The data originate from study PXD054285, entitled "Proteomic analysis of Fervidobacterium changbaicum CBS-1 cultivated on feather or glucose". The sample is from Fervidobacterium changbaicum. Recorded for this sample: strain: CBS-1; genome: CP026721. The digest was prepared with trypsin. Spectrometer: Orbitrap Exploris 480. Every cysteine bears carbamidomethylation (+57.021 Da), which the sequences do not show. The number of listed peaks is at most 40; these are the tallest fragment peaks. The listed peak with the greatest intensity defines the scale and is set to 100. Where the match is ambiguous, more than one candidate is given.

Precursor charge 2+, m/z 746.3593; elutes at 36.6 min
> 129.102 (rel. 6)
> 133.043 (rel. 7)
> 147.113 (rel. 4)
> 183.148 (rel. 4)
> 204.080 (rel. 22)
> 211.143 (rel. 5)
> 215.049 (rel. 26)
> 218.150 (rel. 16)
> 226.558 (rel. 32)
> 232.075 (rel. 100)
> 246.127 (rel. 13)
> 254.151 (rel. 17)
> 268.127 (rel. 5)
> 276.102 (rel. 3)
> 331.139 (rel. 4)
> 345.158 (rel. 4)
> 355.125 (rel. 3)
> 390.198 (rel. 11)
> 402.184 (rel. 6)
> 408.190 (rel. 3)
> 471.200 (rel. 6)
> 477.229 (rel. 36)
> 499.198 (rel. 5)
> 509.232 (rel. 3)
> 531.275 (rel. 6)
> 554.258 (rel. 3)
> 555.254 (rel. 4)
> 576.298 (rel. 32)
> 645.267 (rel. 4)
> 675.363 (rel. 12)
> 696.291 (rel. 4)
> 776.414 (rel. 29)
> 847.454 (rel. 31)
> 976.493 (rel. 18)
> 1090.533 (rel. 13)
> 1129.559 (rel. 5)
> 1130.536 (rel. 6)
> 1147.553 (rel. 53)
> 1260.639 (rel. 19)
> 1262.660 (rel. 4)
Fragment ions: 147.113 y1 +K, 218.150 y2 +A, 390.198 y4 +GD, 477.229 y5 +S, 576.298 y6 +V, 675.363 y7 +V, 776.414 y8 +T, 847.454 y9 +A, 976.493 y10 +E, 1090.533 y11 +N, 1147.553 y12 +G, 1260.639 y13 +I, 232.075 b2 +AC, 345.158 b3 +I, 402.184 b4 +G, 645.267 b6 +NE, 129.102 y1-H2O, 1129.559 y12-H2O, 1130.536 y12-NH3, 499.198 b5-NH3, 204.080 a2, 133.043 imm C(cam)
Sequence: ACIGNEATVVSGDAK
How sure: almost certain
Modified residues: only the fixed ones
Calculated mass: 1490.7035 Da
Precursor mass error: +0.4 ppm
Share of listed intensity explained: 75%
Backbone bonds with an ion: 12 of 14
Taxon: Fervidobacterium changbaicum
Precursor neutral mass: 1490.704 Da
Cleavage: one end was not made by the enzyme
Residues the ladder does not order: A1-C2, G12-D13